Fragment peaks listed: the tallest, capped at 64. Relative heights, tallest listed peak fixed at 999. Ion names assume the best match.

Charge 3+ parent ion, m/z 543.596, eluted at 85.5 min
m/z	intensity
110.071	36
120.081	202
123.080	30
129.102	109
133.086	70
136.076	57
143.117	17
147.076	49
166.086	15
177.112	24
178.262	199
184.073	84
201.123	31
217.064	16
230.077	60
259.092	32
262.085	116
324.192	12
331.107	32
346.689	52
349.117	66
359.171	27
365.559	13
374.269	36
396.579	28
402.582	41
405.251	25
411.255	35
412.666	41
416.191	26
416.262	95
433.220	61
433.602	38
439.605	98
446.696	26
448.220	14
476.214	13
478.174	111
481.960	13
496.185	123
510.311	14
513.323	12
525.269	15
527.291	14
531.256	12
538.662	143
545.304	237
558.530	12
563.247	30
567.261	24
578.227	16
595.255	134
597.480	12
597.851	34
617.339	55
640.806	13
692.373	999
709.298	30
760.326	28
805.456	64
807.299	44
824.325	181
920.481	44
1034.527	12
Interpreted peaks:
120.081 → immonium F
147.076 → y2
230.077 → ND internal
262.085 → b2
331.107 → b3-H2O
346.689 → y6++
349.117 → b3
416.262 → y4
433.220 → FER internal
448.220 → NSFV internal
476.214 → FVND internal
478.174 → b4-H2O
496.185 → b4
527.291 → y5-H2O
531.256 → b5-CH4SO
545.304 → y5
567.261 → a5
578.227 → b5-NH3
595.255 → b5
692.373 → y6
709.298 → b6
760.326 → b7-CH4SO
805.456 → y7
807.299 → b7-NH3
824.325 → b7
920.481 → y8
1034.527 → y9
Call: M[Oxidation]NSFVNDIFERIAG
Conf.: 0.99
Chemical formula: C71H109N19O23S
Theoretical neutral mass: 1627.7664 Da
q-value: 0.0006
Observed mass: 1627.766 Da

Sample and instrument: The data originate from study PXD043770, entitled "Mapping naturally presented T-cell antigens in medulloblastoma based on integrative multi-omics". The sample was obtained from Homo sapiens. Experimental condition: material: brain tumor tissue; clinical group: medulloblastoma; extract: HLA class II immunoprecipitation (Tü39 and L243). Enzyme field: none; sample not digested. Measured on Orbitrap Fusion Lumos (HCD).